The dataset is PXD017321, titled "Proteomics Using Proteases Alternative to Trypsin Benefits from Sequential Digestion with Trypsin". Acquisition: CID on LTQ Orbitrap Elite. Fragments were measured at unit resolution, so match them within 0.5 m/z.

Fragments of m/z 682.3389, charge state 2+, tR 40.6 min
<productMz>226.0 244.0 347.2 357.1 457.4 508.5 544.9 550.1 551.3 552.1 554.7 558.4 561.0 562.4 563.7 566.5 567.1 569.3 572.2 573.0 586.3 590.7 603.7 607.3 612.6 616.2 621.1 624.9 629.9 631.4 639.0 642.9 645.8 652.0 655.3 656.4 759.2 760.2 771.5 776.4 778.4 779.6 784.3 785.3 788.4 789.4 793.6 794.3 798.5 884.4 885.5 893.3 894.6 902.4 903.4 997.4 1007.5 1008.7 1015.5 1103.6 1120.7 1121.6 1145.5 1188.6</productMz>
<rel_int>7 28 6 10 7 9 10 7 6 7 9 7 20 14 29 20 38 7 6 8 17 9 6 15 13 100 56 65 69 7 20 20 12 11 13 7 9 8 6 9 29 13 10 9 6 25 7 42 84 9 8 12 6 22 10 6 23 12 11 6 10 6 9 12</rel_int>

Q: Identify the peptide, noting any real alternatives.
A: {"DQLNDSESKKLS": 0.99}

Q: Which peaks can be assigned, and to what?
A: y3 347.2, y5 562.4, y7 778.4, y8 893.3, y9 1007.5, y10 1120.7, y10^2 561.0, y11^2 624.9, b2 244.0, b3 357.1, b5 586.3, b10 1145.5, b11^2 629.9, y4-H2O 457.4, y10-NH3 1103.6, b2-H2O 226.0, b5-NH3 569.3, b6-H2O 655.3, b7-H2O 784.3, a5 558.4, y10 M+1 1121.6